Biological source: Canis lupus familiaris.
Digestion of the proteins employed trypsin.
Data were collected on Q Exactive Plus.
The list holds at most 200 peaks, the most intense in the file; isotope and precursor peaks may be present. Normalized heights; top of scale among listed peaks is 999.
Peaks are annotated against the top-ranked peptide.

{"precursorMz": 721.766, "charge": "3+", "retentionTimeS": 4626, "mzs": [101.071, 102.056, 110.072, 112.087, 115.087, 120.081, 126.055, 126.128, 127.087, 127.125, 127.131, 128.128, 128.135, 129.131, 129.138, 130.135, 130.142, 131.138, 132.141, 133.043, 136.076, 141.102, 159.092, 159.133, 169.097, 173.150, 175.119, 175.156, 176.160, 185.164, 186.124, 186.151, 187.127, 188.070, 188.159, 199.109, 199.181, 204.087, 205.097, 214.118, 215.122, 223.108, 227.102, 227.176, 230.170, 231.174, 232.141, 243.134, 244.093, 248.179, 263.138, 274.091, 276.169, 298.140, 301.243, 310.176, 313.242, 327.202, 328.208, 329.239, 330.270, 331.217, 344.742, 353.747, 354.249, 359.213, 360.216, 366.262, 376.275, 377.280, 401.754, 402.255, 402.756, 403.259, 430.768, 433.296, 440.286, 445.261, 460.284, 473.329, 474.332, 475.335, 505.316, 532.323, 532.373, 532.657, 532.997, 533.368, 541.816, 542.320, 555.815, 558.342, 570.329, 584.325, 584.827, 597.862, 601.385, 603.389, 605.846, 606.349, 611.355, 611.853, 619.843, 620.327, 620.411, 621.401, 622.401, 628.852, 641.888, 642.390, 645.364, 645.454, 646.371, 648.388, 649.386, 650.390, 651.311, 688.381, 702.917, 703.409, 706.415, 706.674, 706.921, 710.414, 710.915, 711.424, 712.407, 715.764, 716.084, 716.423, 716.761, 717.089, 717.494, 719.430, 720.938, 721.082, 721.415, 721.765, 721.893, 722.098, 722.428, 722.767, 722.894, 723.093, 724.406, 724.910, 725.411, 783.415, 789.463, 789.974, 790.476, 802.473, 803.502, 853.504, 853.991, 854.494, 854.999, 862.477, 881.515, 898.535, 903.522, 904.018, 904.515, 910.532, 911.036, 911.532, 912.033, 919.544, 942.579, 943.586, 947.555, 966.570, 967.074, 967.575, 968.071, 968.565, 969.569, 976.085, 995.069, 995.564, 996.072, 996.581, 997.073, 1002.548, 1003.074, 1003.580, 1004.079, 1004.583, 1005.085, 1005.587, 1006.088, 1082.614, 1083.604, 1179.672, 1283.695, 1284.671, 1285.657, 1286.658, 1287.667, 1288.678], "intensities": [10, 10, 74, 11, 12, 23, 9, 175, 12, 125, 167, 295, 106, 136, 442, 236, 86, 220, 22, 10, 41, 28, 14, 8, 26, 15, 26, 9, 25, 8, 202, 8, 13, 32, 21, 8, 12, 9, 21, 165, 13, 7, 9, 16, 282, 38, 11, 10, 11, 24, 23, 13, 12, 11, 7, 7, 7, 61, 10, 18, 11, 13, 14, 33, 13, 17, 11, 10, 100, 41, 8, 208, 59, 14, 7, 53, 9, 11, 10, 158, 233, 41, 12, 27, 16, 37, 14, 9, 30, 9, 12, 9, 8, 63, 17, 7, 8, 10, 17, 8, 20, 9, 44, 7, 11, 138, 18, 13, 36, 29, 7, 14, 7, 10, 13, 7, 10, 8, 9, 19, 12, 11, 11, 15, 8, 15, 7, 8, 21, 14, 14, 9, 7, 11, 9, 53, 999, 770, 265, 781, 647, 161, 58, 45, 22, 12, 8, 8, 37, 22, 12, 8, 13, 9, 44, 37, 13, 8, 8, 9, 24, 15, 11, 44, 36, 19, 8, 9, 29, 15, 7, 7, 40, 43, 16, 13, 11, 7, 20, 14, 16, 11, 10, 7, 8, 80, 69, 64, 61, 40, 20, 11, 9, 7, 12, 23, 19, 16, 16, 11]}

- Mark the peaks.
  376.275 y1 +K[TMT6plex], 433.296 y2 +G, 645.454 y4 +LV, 942.579 y7 +PEA, 641.888 y10 2+ +PSR, 214.118 b2 +NV, 327.202 b3 +L, 440.286 b4 +L, 881.515 b8, 611.355 b11 2+ +PSR, 724.406 b13 2+ +PE, 711.424 y11-NH3 2+, 789.463 y13-NH3 2+, 853.504 y14-H2O 2+, 853.991 y14-NH3 2+, 910.532 y15-NH3 2+, 967.074 y16-NH3 2+, 310.176 b3-NH3, 186.124 a2, 715.764 prec-H2O 3+, 716.084 prec-NH3 3+, 721.765 prec 3+, 298.140 internal PEA, 102.056 immonium E, 112.087 immonium R-NH3, 230.170 intact tag, 126.128 reporter, 127.125 reporter, 127.131 reporter, 128.128 reporter, 128.135 reporter, 129.131 reporter, 129.138 reporter, 130.135 reporter, 130.142 reporter, 131.138 reporter, 132.141 reporter M+1, 187.127 a2 M+1, 215.122 b2 M+1, 231.174 intact tag M+1, 328.208 b3 M+1, 377.280 y1 M+1, 611.853 b11 2+ M+1, 642.390 y10 2+ M+1, 716.423 prec-NH3 3+ M+1, 716.761 prec-NH3 3+ M+2, 717.089 prec-NH3 3+ M+3, 722.098 prec 3+ M+1, 722.428 prec 3+ M+2, 722.767 prec 3+ M+3, 724.910 b13 2+ M+1, 725.411 b13 2+ M+2, 854.494 y14-NH3 2+ M+1, 854.999 y14-NH3 2+ M+2, 911.036 y15-NH3 2+ M+1, 911.532 y15-NH3 2+ M+2, 912.033 y15-NH3 2+ M+3, 943.586 y7 M+1, 967.575 y16-NH3 2+ M+1, 968.071 y16-NH3 2+ M+2, 968.565 y16-NH3 2+ M+3

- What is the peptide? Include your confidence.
    NVLLEGVRPSRPEALVGK[TMT6plex] (prob. 99%)

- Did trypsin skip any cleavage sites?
  Zero.